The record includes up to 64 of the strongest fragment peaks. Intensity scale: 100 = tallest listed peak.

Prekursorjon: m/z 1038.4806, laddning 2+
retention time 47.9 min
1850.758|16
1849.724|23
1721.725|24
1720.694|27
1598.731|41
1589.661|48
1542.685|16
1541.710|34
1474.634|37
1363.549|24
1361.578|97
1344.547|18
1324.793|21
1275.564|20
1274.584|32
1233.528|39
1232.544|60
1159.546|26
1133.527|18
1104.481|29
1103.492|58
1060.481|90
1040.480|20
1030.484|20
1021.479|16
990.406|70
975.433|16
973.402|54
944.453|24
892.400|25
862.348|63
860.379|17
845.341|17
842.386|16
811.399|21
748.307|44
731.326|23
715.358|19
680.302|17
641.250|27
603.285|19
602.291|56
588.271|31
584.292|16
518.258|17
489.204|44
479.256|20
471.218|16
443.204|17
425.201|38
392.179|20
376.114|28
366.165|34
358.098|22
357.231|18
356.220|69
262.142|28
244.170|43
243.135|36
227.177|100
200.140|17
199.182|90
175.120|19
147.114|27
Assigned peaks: 147.11 (y1); 262.14 (y2); 588.27 (y4); 748.31 (y5); 862.35 (y6); 990.41 (y7); 1103.49 (y8); 1232.54 (y9); 1361.58 (y10); 227.18 (b2); 356.22 (b3); 602.29 (b5); 1344.55 (y10-NH3); 199.18 (a2); 243.14 (int LE); 489.20 (int LEMD)
Suggested sequence: ILEMDIEEIQNC[Carbamidomethyl]YYDK
How sure: very high
Explained intensity: 42%
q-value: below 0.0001
Protein match: Cubilin (CUBN, O60494)
Protein's organism: Homo sapiens
Residues the ladder does not order: M4-D5

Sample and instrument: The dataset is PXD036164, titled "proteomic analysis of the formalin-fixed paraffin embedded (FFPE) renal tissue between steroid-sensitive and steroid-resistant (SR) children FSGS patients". Organism(s): Homo sapiens. Proteins were proteolysed with trypsin. Precursors were fragmented using HCD; instrument: Q Exactive HF.